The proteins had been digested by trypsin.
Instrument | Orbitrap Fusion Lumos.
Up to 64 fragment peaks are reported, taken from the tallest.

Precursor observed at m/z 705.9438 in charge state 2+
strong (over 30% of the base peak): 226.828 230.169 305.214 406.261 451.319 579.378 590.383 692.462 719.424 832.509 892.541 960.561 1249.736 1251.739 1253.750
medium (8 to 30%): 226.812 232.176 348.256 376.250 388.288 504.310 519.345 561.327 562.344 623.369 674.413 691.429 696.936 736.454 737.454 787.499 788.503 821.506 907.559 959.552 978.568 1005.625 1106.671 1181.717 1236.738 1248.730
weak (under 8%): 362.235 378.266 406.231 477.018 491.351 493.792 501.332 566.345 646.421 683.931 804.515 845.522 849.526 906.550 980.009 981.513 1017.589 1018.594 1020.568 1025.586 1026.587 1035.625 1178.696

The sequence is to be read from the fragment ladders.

The precursor m/z of 705.9438 at charge 2+ translates to a neutral mass of 1409.873 Da.

y ladder, starting at 19.018 for water plus a proton, read from the C-terminus:
y1 451.319: +432.301 = K(+304.21)
y2 579.378: +128.059 = Q
y3 692.462: +113.084 = L/I
y4 821.506: +129.044 = E
y5 892.541: +71.035 = A
y6 1005.625: +113.084 = L/I
Difference between MH+ and the last y ion: 405.26 = T with the terminal +304.21

From a start of one proton (1.007), the b ions read from the N-terminal end:
b1 406.261: +405.254 = T with the terminal +304.21
b2 519.345: +113.084 = L/I
b3 590.383: +71.038 = A
b4 719.424: +129.041 = E
b5 832.509: +113.085 = L/I
b6 960.561: +128.052 = Q
Delta mass, final b ion to full peptide (MH+ minus water): 432.31 = K(+304.21)

Matched peptide: (+304.21)-TLAEIQK(+304.21). Calculated mass: 1409.874 Da. Telling L from I takes more than these masses.

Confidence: very strong, 98%
Assignments: 451.319 (y1 +K(+304.21)), 579.378 (y2 +Q), 692.462 (y3 +I), 821.506 (y4 +E), 892.541 (y5 +A), 1005.625 (y6 +L), 406.261 (b1 +(+304.21)-T), 519.345 (b2 +L), 590.383 (b3 +A), 719.424 (b4 +E), 832.509 (b5 +I), 960.561 (b6 +Q), 501.332 (b2-H2O), 378.266 (a1), 491.351 (a2), 691.429 (a4), 804.515 (a5), 696.936 (prec-H2O++), 305.214 (tag ion)
Another precursor seems to contribute: (+304.21)-AQGILGDK(+304.21) [z=2] - 504.310 (b2), 561.327 (b3), 566.345 (y2), 623.369 (y3), 674.413 (b4), 736.454 (y4), 787.499 (b5), 906.550 (y6), 959.552 (b7)